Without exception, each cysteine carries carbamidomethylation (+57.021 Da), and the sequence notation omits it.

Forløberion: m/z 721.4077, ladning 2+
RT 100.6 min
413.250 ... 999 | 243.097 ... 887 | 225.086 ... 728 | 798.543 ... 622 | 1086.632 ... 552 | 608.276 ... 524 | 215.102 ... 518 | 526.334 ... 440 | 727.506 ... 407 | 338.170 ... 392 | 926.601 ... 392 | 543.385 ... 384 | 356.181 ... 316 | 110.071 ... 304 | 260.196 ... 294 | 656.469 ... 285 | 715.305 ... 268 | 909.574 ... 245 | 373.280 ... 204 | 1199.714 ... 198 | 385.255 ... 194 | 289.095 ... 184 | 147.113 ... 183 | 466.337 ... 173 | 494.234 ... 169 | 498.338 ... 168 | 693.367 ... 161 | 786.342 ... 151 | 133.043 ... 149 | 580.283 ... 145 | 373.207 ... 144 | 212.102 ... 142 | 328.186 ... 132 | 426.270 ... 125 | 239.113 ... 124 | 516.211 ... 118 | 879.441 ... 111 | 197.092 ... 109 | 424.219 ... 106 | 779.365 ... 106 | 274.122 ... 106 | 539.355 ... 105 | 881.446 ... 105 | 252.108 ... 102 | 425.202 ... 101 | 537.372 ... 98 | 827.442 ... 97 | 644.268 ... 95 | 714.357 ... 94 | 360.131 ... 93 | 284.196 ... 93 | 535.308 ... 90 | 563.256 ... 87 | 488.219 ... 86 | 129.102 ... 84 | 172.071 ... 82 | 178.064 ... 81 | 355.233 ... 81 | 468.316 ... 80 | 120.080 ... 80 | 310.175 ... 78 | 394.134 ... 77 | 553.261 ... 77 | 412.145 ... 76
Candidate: (+26)-ESLCQAALGLILK (confidence 0.90)
Share of listed intensity explained: 60%
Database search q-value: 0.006
Organism: Homo sapiens
Fragment annotation: 243.10 [b2] | 225.09 [b2-H2O] | 798.54 [y8] | 1086.63 [y10] | 215.10 [a2] | 727.51 [y7] | 338.17 [b3-H2O] | 926.60 [y9] | 543.39 [y5] | 356.18 [b3] | 260.20 [y2] | 656.47 [y6] | 715.31 [b6] | 909.57 [y9-NH3] | 373.28 [y3] | 1199.71 [y11] | 289.10 [int(CQ)] | 147.11 [y1] | 786.34 [b7] | 133.04 [C(cam) immonium] | 328.19 [a3] | 516.21 [b4] | 274.12 [int(LC)] | 644.27 [b5] | 360.13 [int(CQA)] | 284.20 [int(LGL)] | 535.31 [y10-NH3++] | 488.22 [a4] | 129.10 [y1-H2O] | 355.23 [int(ALGL)]

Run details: Sample: Homo sapiens. Biotin labelling overnight in living cells, lysis, streptavidin bead pull-down, on-bead trypsin digestion, C18 cleanup; nanoLC on 50 cm PepMap C18 over 95 min, Orbitrap Fusion Lumos, data-dependent HCD. Recorded for this sample: material: cells; extract: streptavidin pull-down of biotinylated proteins. Proteolysis: trypsin. The mass spectrometer used was Orbitrap Fusion Lumos, with HCD as the fragmentation method.